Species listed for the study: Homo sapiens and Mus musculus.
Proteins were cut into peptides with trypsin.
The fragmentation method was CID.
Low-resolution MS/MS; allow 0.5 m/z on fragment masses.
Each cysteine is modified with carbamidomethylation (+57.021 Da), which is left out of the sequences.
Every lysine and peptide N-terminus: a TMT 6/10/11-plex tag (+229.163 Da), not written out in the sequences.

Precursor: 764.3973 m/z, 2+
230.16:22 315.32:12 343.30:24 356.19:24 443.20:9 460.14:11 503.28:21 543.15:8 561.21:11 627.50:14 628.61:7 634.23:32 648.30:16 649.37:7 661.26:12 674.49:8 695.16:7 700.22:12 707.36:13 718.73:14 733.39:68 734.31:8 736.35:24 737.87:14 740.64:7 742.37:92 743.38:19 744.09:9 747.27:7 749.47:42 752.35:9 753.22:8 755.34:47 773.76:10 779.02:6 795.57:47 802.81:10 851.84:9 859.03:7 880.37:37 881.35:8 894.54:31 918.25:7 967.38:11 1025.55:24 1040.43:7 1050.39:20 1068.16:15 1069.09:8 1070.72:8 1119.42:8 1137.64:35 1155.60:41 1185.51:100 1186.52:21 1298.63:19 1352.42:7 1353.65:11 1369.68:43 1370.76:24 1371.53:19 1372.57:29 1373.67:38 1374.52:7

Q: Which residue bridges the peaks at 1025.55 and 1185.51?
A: The gap is 159.96, which matches cysteine (C) with carbamidomethylation, residue mass 160.03.

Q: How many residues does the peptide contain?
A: 11 residues long.

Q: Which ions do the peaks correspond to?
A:
y4	460.14
y5	561.21
y6	648.30
y7	795.57
y8	894.54
y9	1025.55
y10	1185.51
b1	343.30
b2	503.28
b3	634.23
b4	733.39
b5	880.37
b6	967.38
b8	1155.60
b10	1353.65
y3-NH3	356.19
y4-NH3	443.20
b8-H2O	1137.64
a1	315.32
precursor-H2O++	755.34
y6 isotope	649.37
b4 isotope	734.31
b5 isotope	881.35
y10 isotope	1186.52

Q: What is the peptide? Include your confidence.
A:
* ICMVFSTSPTR	99%

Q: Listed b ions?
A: b1, b2, b3, b4, b5, b6, b8 and b10.

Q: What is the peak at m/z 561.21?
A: m/z 561.21 is y5: the last 5 residues (TSPTR), charge 1+.